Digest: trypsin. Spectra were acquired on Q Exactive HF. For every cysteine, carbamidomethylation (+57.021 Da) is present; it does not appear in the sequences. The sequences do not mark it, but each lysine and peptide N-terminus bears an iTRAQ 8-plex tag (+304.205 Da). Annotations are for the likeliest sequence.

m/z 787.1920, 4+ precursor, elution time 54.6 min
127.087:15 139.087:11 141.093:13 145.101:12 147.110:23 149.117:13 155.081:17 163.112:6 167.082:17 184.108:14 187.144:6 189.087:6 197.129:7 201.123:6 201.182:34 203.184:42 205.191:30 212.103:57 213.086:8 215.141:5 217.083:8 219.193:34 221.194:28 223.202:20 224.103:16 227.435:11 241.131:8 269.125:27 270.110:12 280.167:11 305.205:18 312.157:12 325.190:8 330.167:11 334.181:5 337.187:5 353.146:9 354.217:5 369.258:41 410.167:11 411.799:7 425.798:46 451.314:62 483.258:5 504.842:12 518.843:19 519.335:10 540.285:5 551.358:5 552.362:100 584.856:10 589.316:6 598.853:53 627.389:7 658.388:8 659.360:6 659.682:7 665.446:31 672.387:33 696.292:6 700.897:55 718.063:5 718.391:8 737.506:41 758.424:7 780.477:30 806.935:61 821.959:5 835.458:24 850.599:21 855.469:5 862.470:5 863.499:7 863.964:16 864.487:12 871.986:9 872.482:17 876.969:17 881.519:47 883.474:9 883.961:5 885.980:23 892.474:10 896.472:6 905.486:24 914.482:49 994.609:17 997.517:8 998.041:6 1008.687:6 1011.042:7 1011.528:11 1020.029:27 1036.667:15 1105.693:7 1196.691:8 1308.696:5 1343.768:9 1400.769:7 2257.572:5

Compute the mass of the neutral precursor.
Take the m/z, subtract 1.00728, multiply what remains by 4, and you get 3144.739 Da.

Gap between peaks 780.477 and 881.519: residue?
Peak-to-peak difference 101.042; matches threonine (T), residue mass 101.048.

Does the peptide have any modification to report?
None to report.

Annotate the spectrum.
451.314  y1
552.362  y2
665.446  y3
780.477  y4
881.519  y5
994.609  y6
737.506  b1
369.258  b1 2+
850.599  b2
425.798  b2 2+
1036.667  b3
518.843  b3 2+
1196.691  b4
598.853  b4 2+
1343.768  b5
672.387  b5 2+
700.897  b6 2+
806.935  b8 2+
835.458  b9 2+
885.980  b10 2+
914.482  b11 2+
1020.029  b13 2+
863.499  y5-H2O
864.487  y5-NH3
758.424  y12-H2O 2+
876.969  b10-H2O 2+
905.486  b11-H2O 2+
1011.528  b13-NH3 2+
1008.687  a3
127.087  internal-GP-CO
155.081  internal-GP
184.108  internal-PN-CO
212.103  internal-PN
213.086  internal-PD
269.125  internal-GPN
330.167  internal-LTD

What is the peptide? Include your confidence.
KIWCFGPDGTGPNILTDITK [0.99]

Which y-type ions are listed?
y1, y2, y3, y4, y5 and y6.